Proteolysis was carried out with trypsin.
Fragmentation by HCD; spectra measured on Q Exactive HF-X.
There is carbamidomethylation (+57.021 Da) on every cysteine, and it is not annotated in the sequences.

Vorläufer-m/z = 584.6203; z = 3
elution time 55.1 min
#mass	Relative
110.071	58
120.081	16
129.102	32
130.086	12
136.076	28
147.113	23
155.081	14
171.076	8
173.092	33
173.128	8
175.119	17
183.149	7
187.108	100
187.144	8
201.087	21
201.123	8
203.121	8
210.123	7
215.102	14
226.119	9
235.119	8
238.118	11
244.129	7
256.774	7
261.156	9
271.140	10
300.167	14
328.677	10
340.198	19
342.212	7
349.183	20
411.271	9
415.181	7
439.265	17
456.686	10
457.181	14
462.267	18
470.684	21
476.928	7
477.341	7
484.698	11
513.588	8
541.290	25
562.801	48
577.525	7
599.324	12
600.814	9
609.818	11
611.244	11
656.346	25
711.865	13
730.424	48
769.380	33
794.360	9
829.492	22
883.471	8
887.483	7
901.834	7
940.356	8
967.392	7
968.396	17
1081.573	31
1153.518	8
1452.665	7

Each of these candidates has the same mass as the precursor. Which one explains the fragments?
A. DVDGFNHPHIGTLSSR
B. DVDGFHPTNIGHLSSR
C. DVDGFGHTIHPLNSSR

B. The counts of b and y ions that match are 7 for A, 15 for B and 7 for C.

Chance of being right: 99%
Marked peaks: 110.071 is immonium H | 120.081 is immonium F | 173.128 is internal LS-CO | 175.119 is y1+ | 187.108 is a2+ | 201.123 is internal LS | 215.102 is b2+ | 235.119 is internal HP | 300.167 is y5++ | 328.677 is y6++ | 349.183 is y3+ | 457.181 is internal DGFH | 462.267 is y4+ | 541.290 is y10++ | 599.324 is y5+ | 600.814 is y11-H2O++ | 609.818 is y11++ | 656.346 is y6+ | 711.865 is y13++ | 769.380 is y14++ | 883.471 is y8+ | 1081.573 is y10+ | 1153.518 is b11+